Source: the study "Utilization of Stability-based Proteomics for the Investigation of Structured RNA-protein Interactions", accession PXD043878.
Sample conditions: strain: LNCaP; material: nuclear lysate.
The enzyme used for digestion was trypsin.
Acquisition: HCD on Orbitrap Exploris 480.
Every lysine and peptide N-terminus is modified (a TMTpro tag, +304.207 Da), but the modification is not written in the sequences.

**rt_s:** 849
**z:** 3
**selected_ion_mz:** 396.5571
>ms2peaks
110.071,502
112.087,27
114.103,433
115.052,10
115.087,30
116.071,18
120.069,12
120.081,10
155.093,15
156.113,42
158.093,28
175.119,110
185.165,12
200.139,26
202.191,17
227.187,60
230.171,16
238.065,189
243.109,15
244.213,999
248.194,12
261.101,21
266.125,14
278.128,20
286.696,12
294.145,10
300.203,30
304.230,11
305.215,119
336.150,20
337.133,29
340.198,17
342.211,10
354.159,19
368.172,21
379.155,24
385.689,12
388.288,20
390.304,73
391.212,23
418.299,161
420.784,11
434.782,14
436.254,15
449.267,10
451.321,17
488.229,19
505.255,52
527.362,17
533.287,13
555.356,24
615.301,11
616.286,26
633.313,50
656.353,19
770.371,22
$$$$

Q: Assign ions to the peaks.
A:
| m/z | ion |
|---|---|
| 110.071 | Imm-H |
| 112.087 | Imm-R-NH3 |
| 158.093 | y1-NH3 |
| 175.119 | y1 |
| 261.101 | y2-NH3 |
| 278.128 | y2 |
| 305.215 | intact tag |
| 342.211 | b3++ |
| 385.689 | y6++ |
| 390.304 | a1 |
| 391.212 | y3 |
| 418.299 | b1 |
| 488.229 | y4-NH3 |
| 505.255 | y4 |
| 527.362 | a2 |
| 555.356 | b2 |
| 616.286 | y5-NH3 |
| 633.313 | y5 |
| 770.371 | y6 |

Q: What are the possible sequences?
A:
  LHQNICR | 99%

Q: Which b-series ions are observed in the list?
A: b1, b2 and b3.

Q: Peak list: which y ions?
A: y1, y2, y3, y4, y5 and y6.

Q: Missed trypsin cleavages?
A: The peptide contains none.